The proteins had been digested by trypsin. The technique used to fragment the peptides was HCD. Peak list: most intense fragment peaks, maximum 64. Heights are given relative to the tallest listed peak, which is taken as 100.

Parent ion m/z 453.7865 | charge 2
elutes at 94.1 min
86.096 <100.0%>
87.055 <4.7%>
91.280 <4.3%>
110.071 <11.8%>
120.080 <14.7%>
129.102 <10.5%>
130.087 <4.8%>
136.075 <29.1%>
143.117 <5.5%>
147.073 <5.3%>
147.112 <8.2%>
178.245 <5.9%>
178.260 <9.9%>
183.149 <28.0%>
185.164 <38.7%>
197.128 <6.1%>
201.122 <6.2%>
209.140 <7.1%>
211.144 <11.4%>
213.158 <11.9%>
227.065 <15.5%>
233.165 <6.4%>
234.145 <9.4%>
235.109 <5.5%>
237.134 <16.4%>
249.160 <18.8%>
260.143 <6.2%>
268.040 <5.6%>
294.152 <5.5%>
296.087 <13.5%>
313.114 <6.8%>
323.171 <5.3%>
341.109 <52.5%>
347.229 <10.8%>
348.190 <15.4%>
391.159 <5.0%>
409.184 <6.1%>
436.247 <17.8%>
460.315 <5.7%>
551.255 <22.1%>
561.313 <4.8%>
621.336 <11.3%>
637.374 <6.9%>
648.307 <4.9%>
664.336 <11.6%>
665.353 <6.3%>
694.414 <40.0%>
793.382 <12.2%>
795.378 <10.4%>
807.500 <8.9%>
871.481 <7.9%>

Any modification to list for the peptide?
The answer is no.

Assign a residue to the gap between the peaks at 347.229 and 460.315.
Here the gap is 113.086, a match for leucine or isoleucine (L/I) with its residue mass of 113.084.

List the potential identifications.
#1 VLSFLLSK	0.99

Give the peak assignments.
86.096 → L/I immonium
120.080 → F immonium
129.102 → y1-H2O
130.087 → y1-NH3
147.112 → y1
185.164 → a2
213.158 → b2
234.145 → y2
347.229 → y3
348.190 → int(LSF)
460.315 → y4
694.414 → y6
807.500 → y7

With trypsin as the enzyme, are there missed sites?
Count: 0.

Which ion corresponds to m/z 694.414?
Assignment for m/z 694.414: y6, i.e. the last 6 residues (SFLLSK), charge 1+.

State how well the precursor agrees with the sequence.
Calc. m/z 453.7866, error -0.2 ppm.